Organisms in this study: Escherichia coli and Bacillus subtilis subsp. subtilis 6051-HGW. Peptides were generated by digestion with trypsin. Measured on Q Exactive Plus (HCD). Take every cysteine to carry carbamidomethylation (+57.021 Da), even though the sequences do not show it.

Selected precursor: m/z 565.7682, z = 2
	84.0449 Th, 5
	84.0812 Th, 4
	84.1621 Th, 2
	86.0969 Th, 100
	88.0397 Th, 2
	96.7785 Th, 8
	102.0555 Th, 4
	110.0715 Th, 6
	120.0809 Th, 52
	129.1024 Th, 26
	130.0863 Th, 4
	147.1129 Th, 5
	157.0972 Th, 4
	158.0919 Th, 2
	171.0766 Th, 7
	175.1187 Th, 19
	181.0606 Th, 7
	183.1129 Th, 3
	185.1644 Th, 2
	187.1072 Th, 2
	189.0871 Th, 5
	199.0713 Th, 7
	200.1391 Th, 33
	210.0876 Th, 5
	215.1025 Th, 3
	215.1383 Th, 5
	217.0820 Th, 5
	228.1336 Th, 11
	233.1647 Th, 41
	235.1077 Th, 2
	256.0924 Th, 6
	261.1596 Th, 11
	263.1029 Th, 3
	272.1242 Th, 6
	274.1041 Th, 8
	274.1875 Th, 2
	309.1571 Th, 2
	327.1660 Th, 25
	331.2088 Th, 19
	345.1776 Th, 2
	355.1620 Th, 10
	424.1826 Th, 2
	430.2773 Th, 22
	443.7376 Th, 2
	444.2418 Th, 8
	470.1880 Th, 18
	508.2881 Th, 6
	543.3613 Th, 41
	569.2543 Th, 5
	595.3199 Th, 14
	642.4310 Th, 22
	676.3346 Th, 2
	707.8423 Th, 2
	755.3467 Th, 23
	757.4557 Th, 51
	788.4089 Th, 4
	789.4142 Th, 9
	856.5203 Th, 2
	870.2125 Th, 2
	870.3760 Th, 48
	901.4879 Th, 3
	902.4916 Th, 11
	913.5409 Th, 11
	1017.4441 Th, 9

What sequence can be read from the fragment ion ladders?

The precursor at m/z 565.7682 with charge 2+ has a neutral mass of 1129.522 Da.

In the y series, reading runs from the C-terminus and begins at water plus a proton (19.018):
y1 175.1187: +156.1009 = R
y2 274.1875: +99.0688 = V
y4 508.2881: +234.1006 = perhaps A + Y, or F + S, or H + P (order unknown)
y5 595.3199: +87.0318 = S
y6 755.3467: +160.0268 = C(+57.02)
y7 870.3760: +115.0293 = D
y8 1017.4441: +147.0681 = F
Mass difference, last y ion to MH+: 113.09 = L/I

Partial sequence: LFDCS<234.1006>VR. Leu and Ile weigh the same, so both are written L.

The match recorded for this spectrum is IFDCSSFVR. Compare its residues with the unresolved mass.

Gap 234.1006 -> SF (234.100)
Total: 1129.523 Da calculated, 1129.522 Da from the precursor.

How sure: 99%
What each peak is: 175.1187 -> y1, 274.1875 -> y2, 508.2881 -> y4, 595.3199 -> y5, 755.3467 -> y6, 870.3760 -> y7, 1017.4441 -> y8, 261.1596 -> b2, 158.0919 -> y1-17, 233.1647 -> a2, 235.1077 -> int SF, 263.1029 -> int FD, 86.0969 -> L/I immonium, 88.0397 -> D immonium, 120.0809 -> F immonium
Likely also present: ESGVDVIVGVR, charge 2, m/z 565.31; its peaks: 217.0820 -> b2, 274.1041 -> b3, 331.2088 -> y3, 430.2773 -> y4, 543.3613 -> y5, 642.4310 -> y6, 757.4557 -> y7, 856.5203 -> y8, 913.5409 -> y9